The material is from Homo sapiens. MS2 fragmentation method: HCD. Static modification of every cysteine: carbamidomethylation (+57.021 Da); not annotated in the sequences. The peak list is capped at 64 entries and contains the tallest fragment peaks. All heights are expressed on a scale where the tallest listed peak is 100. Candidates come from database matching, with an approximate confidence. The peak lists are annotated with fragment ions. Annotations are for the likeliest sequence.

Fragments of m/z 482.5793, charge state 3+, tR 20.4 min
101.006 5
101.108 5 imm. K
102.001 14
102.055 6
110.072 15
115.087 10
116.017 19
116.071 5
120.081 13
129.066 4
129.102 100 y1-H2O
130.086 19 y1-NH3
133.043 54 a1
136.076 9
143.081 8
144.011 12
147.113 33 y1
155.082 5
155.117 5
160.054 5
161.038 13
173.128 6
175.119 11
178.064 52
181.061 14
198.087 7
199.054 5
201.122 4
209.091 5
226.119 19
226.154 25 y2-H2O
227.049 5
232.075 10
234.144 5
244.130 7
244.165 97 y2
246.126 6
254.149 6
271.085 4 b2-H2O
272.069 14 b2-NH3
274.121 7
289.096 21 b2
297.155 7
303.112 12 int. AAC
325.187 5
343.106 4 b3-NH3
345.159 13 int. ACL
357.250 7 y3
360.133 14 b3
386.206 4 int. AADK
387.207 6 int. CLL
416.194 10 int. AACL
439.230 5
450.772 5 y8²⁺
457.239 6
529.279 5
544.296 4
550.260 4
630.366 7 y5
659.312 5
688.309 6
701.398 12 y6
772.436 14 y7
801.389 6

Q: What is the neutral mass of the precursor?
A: By the relation M = (m/z − 1.00728) × 3, M is 1444.716 Da.

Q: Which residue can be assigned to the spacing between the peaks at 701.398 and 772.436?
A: It works out to 71.038, which fits alanine (A) (residue mass 71.037).

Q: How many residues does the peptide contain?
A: It has 13 residues.

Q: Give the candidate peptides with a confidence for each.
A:
  CQAADKAACLLPK: 99%

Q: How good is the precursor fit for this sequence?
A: The deviation from the calculated m/z of 482.5795 is -0.4 ppm.

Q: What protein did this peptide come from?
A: Albumin (ALB, P02768), residues 193 to 205.

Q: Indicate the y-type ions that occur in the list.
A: y1, y2, y3, y5, y6, y7 and y8.

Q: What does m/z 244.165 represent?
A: m/z 244.165 is identified as y2, representing the last 2 residues (PK), charge 1+.